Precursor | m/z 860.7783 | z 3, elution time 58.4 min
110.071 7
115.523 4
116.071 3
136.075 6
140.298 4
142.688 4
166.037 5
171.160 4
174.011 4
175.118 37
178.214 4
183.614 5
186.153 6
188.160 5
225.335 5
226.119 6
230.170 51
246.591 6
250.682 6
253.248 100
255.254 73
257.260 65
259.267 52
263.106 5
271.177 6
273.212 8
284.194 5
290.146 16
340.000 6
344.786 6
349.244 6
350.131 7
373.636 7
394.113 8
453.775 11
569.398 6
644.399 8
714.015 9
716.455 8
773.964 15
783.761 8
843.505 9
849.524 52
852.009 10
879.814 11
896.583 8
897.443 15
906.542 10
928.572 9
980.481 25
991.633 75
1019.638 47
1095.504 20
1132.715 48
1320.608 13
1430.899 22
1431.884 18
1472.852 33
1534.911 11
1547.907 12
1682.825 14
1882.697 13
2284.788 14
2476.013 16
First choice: (tmt)-FK(tmt)DGILM(ox)AADM(ox)GGSYGSTLR - 0.90
Formula: C106[13C]8H184N26[15N]2O35S2
Precursor mass error: +0.1 ppm
Explained intensity: 40%
Observed mass: 2579.313 Da
Residues the ladder does not order: F1-D3, M7-M11, G12-L19
Matched peaks: {"a5": 991.633, "b3": 849.524, "cleaved tag": 230.170, "b6": 1132.715, "b5": 1019.638, "y1": 175.118, "b10-CH4SO": 1472.852, "y10-CH4SO": 980.481, "y11-CH4SO": 1095.504, "y9": 897.443, "b4++": 453.775, "b4": 906.542, "imm(Y)": 136.075, "a1": 349.244, "y2-NH3": 271.177}

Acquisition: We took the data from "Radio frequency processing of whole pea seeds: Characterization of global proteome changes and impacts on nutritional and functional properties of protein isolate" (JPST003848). Species: Lathyrus oleraceus subsp. oleraceus. Recorded for this sample: material: seed protein isolate. The enzyme used for digestion was trypsin. The instrument was Q Exactive.